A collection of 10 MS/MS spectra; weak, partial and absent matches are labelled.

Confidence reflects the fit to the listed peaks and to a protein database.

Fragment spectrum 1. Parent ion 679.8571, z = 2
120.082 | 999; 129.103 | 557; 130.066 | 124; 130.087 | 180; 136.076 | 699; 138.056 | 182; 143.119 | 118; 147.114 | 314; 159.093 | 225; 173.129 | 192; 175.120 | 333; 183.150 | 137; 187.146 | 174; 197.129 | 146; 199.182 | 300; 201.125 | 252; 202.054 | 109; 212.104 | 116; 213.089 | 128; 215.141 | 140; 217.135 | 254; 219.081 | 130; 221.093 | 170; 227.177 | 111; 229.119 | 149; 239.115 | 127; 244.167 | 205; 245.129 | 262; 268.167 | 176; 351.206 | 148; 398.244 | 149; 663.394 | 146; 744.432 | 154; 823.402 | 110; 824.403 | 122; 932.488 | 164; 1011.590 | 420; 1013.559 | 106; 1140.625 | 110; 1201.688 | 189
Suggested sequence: AM[Oxidation]EPAVLDDIIR
Certainty: probable, 90%
Backbone bonds with an ion: 4 of 11
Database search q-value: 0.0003
Order not fixed by the main ion series: A1-M2, P4-V6, L7-I11
What each peak is:
  175.120 y1 +R
  744.432 y6
  1011.590 y9 +PAV
  1140.625 y10 +E
  219.081 b2 +AM[Oxidation]

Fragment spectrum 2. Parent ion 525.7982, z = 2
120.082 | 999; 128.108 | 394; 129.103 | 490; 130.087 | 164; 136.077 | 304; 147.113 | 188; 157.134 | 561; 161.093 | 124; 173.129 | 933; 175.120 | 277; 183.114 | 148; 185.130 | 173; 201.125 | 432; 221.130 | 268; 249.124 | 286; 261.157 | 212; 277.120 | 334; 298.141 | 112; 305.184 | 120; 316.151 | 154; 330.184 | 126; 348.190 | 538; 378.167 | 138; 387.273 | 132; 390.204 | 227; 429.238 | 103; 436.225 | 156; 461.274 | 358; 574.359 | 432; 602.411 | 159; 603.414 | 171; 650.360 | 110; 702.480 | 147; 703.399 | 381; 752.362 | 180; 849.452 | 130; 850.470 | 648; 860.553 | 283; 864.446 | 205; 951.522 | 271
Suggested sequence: VTFELLSNK
Certainty: secure, 99%
Backbone bonds with an ion: 8 of 8
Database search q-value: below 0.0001
Order not fixed by the main ion series: none
What each peak is:
  147.113 y1 +K
  261.157 y2 +N
  461.274 y4 +LS
  574.359 y5 +L
  850.470 y7 +FE
  951.522 y8 +T
  201.125 b2 +VT
  348.190 b3 +F
  703.399 b6 +ELL
  129.103 y1-H2O
  130.087 y1-NH3
  183.114 b2-H2O
  330.184 b3-H2O
  173.129 a2
  221.130 internal-TF-CO
  249.124 internal-TF
  277.120 internal-FE
  378.167 internal-TFE
  390.204 internal-FEL
  120.082 Imm-F

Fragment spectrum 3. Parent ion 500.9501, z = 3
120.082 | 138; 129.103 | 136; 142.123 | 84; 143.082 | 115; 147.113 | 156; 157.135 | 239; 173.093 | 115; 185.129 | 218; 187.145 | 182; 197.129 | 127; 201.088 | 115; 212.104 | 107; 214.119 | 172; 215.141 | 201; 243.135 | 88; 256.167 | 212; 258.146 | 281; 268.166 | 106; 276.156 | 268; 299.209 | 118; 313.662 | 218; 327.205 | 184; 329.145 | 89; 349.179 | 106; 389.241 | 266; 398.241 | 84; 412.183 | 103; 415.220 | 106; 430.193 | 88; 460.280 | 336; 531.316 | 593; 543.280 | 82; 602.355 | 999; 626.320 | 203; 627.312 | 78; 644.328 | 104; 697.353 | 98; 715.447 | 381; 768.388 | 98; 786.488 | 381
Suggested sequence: LTAEQTAALAAALEK
Certainty: secure, 99%
Backbone bonds with an ion: 11 of 14
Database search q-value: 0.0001
Order not fixed by the main ion series: L1-T2, A3-E4
What each peak is:
  147.113 y1 +K
  276.156 y2 +E
  389.241 y3 +L
  460.280 y4 +A
  531.316 y5 +A
  602.355 y6 +A
  715.447 y7 +L
  215.141 b2 +LT
  415.220 b4 +AE
  543.280 b5 +Q
  644.328 b6 +T
  129.103 y1-H2O
  258.146 y2-H2O
  197.129 b2-H2O
  268.166 b3-H2O
  626.320 b6-H2O
  697.353 b7-H2O
  768.388 b8-H2O
  187.145 a2
  143.082 internal-AA
  157.135 internal-AL-CO
  173.093 internal-TA
  185.129 internal-AL
  201.088 internal-AE
  214.119 internal-AAA
  243.135 internal-LE
  256.167 internal-AAL
  327.205 internal-AALA
  329.145 internal-AEQ
  430.193 internal-TAEQ

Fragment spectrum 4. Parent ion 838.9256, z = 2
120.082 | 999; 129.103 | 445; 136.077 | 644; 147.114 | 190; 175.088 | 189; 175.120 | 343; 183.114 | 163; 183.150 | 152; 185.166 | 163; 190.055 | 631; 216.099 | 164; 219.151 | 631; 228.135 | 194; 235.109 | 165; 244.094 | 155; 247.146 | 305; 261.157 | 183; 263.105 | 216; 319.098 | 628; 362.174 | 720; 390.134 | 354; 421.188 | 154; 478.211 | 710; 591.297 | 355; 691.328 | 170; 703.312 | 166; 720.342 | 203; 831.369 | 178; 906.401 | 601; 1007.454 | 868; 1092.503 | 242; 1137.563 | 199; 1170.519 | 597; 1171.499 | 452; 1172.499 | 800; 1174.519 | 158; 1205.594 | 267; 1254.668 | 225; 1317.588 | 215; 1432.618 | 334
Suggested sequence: SSSLEAALNIATENEK
Certainty: uncertain, 60%
What each peak is:
  147.114 y1 +K
  691.328 y6
  129.103 y1-H2O
  244.094 b3-H2O

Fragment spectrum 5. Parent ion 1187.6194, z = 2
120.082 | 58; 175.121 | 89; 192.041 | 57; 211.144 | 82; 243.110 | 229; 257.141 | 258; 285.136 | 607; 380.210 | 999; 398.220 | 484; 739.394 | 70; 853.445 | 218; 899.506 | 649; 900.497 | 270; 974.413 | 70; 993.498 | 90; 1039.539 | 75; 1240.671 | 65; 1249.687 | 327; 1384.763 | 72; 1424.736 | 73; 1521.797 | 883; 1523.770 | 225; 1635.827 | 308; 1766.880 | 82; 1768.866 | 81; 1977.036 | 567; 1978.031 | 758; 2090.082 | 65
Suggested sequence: HFLPIMNPGGASISLTYIASER
Certainty: probable, 90%
Backbone bonds with an ion: 8 of 21
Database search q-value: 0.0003
Order not fixed by the main ion series: H1-F2, P4-I5, G9-I13, S14-E21
What each peak is:
  175.121 y1 +R
  1039.539 y9
  1424.736 y14
  1521.797 y15 +P
  1635.827 y16 +N
  1766.880 y17 +M
  1977.036 y19 +PI
  2090.082 y20 +L
  285.136 b2 +HF
  398.220 b3 +L
  739.394 b6 +PIM
  853.445 b7 +N
  380.210 b3-H2O
  257.141 a2
  211.144 internal-LP
  120.082 Imm-F
  1978.031 y19 isotope

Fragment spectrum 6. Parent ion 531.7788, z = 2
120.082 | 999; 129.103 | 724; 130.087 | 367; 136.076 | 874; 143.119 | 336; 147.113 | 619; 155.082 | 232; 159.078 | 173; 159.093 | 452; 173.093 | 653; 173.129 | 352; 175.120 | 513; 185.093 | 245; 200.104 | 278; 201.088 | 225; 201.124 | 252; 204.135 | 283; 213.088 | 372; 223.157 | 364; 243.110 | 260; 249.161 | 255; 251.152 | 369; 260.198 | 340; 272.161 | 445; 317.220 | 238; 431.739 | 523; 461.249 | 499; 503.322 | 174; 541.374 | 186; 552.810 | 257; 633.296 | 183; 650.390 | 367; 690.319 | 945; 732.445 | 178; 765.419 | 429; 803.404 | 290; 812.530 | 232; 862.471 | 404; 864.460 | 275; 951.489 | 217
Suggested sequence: AEPDFSVLGK
Certainty: secure, 99%
Backbone bonds with an ion: 7 of 9
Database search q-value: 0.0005
Order not fixed by the main ion series: A1-E2, S6-V7
What each peak is:
  147.113 y1 +K
  204.135 y2 +G
  317.220 y3 +L
  503.322 y5 +SV
  650.390 y6 +F
  765.419 y7 +D
  862.471 y8 +P
  431.739 y8++
  201.088 b2 +AE
  129.103 y1-H2O
  130.087 y1-NH3
  173.093 a2
  120.082 Imm-F

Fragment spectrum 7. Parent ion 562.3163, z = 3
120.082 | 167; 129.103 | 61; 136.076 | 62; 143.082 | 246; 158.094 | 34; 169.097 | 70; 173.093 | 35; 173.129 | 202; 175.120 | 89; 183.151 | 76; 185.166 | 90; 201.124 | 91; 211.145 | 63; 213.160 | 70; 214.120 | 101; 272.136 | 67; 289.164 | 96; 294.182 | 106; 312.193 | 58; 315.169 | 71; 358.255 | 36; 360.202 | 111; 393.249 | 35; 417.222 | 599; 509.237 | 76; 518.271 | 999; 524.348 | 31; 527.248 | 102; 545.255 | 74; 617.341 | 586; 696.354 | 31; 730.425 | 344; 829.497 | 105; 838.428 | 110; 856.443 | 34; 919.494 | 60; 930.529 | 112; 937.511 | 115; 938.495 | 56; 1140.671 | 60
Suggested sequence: no reliable match

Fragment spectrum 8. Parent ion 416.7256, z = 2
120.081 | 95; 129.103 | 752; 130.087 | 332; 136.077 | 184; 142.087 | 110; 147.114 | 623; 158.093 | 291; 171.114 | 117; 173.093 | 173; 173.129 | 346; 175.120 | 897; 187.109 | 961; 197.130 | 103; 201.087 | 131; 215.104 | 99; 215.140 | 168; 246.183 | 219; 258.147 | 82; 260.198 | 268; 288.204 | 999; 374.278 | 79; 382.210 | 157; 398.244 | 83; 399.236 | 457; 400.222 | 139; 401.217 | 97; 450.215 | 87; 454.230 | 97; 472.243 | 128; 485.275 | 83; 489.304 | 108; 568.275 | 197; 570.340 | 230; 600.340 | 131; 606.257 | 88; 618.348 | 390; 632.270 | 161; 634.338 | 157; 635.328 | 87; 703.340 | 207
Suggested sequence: DVEDKVK
Certainty: probable, 95%
Backbone bonds with an ion: 5 of 6
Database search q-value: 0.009
Order not fixed by the main ion series: D1-V2
What each peak is:
  147.114 y1 +K
  246.183 y2 +V
  374.278 y3 +K
  489.304 y4 +D
  618.348 y5 +E
  215.104 b2 +DV
  129.103 y1-H2O
  130.087 y1-NH3
  600.340 y5-H2O
  187.109 a2
  472.243 internal-VEDK

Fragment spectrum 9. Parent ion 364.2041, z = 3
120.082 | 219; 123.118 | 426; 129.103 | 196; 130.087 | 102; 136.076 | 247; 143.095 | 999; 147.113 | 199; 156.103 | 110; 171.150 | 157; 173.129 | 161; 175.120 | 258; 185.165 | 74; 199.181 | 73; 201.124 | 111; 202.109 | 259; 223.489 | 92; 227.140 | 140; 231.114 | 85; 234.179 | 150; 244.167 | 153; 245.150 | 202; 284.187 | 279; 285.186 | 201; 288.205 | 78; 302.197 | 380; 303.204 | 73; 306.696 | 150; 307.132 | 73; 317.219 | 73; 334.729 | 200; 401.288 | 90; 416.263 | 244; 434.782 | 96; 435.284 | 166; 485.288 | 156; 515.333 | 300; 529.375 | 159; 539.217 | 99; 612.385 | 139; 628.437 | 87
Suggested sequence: unassigned

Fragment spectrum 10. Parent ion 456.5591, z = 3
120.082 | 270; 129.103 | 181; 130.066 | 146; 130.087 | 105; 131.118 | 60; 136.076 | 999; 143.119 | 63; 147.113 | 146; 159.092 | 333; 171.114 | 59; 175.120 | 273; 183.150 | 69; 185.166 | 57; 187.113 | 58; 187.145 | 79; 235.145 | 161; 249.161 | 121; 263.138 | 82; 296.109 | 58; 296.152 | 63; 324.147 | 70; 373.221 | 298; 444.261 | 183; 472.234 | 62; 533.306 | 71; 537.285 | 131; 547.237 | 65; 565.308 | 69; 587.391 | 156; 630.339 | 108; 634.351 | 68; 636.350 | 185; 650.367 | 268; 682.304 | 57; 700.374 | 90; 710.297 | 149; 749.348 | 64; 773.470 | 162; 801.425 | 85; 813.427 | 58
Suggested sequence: KFPSPTYEQDR
Certainty: outside chance, 25%
What each peak is:
  175.120 y1 +R
  547.237 y4 +EQD
  710.297 y5 +Y
  373.221 b3 +KFP
  187.113 b3++
  120.082 Imm-F
  136.076 Imm-Y

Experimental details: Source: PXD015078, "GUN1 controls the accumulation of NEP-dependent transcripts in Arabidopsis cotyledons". The sample originates from Arabidopsis thaliana. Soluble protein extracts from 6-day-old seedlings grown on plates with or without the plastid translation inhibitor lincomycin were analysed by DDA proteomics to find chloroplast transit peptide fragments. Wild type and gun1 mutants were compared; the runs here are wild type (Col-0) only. Proteins were digested with trypsin. Tandem mass spectra were obtained on Q Exactive.